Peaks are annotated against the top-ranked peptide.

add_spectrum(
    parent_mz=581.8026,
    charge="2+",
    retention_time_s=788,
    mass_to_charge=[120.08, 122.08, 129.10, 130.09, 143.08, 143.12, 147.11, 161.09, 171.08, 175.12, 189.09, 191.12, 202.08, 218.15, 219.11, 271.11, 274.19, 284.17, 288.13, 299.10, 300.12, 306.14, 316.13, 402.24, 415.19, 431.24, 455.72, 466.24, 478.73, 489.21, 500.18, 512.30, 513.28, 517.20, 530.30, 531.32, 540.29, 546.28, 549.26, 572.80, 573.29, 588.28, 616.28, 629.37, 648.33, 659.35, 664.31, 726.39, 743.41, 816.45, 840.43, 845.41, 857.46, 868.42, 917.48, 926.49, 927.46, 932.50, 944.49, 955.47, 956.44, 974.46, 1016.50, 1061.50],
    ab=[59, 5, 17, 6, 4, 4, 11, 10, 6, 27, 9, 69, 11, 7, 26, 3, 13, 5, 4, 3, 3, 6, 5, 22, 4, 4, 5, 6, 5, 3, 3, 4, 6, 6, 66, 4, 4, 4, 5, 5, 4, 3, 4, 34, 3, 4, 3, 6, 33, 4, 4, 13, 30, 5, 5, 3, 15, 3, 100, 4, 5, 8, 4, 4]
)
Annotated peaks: 175.12 y1 +R | 274.19 y2 +V | 402.24 y3 +Q | 530.30 y4 +Q | 629.37 y5 +V | 743.41 y6 +N | 857.46 y7 +N | 944.49 y8 +S | 219.11 b2 +AF | 306.14 b3 +S | 513.28 y4-NH3 | 726.39 y6-NH3 | 840.43 y7-NH3 | 926.49 y8-H2O | 927.46 y8-NH3 | 288.13 b3-H2O | 517.20 b5-NH3 | 616.28 b6-NH3 | 191.12 a2 | 572.80 prec-H2O^2 | 573.29 prec-NH3^2 | 202.08 internal SN | 316.13 internal SNN | 415.19 internal SNNV | 120.08 Imm-F
Putative peptide: AFSNNVQQVR, probability 99%
Formula: C49H79N17O16; Calculated mass: 1161.5891 Da; Precursor error: +1.4 ppm; Matched intensity: 73%; Bond coverage: 8 of 9; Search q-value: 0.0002

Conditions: Protease for the digest: trypsin. Method used for fragmentation: HCD.